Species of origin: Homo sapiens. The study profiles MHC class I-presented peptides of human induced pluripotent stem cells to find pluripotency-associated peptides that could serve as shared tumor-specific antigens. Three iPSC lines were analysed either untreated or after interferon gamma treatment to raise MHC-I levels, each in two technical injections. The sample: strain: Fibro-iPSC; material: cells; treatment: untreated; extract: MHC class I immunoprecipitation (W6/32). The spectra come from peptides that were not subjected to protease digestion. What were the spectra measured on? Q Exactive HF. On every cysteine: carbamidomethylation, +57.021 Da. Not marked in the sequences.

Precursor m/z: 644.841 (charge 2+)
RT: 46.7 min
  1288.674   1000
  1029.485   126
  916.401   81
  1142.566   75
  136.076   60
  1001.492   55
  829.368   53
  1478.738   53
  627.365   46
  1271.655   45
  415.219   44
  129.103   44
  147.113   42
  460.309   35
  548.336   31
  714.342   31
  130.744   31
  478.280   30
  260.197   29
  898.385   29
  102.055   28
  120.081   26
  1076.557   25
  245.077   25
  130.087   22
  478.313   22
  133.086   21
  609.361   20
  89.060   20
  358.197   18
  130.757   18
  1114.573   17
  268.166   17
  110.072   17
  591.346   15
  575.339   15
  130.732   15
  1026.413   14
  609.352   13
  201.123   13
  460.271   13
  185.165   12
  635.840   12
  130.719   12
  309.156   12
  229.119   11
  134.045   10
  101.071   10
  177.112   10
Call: RELAEDDSILK (99%)
Explained intensity: 70%
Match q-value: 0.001
From protein: ATP synthase F(0) complex subunit e, mitochondrial (ATP5ME, P56385)
Residues: 59-69
Organism: Homo sapiens
Observed mass: 1287.667 Da
Order not shown by the fragments: R1-D6
Fragment annotation:
1288.674 → p
1029.485 → b9
916.401 → b8
1142.566 → b10
1001.492 → a9
829.368 → b7
129.103 → y1-H2O
147.113 → y1
460.309 → y4
714.342 → b6
260.197 → y2
898.385 → b8-H2O
102.055 → imm E
130.087 → y1-NH3
1114.573 → y10-H2O
575.339 → y5
635.840 → p-H2O 2+